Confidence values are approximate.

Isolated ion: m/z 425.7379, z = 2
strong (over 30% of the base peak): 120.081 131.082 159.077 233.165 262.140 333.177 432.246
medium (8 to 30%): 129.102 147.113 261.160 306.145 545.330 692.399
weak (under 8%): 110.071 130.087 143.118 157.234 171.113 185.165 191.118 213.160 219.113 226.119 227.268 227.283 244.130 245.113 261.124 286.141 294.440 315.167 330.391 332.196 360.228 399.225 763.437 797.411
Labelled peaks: 147.113: y1 +K, 262.140: y2 +D, 333.177: y3 +A, 432.246: y4 +V, 545.330: y5 +I, 692.399: y6 +F, 763.437: y7 +A, 159.077: b2 +SA, 306.145: b3 +F, 129.102: y1-H2O, 130.087: y1-NH3, 244.130: y2-H2O, 245.113: y2-NH3, 315.167: y3-H2O, 131.082: a2, 143.118: internal VA-CO, 171.113: internal VA, 185.165: internal IV-CO, 191.118: internal AF-CO, 213.160: internal IV, 219.113: internal AF, 233.165: internal FI-CO, 261.160: internal FI, 286.141: internal VAD, 332.196: internal AFI, 360.228: internal FIV, 399.225: internal IVAD, 120.081: imm F
Suggested sequence: SAFIVADK [firm]
Modified residues: none; Formula: C39H63N9O12; Calculated monoisotopic mass: 849.4596 Da; Mass error: +1.9 ppm; Explained intensity: 97%; Order taken from the database: none

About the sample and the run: The protein sample was treated with trypsin for digestion. These are HCD spectra.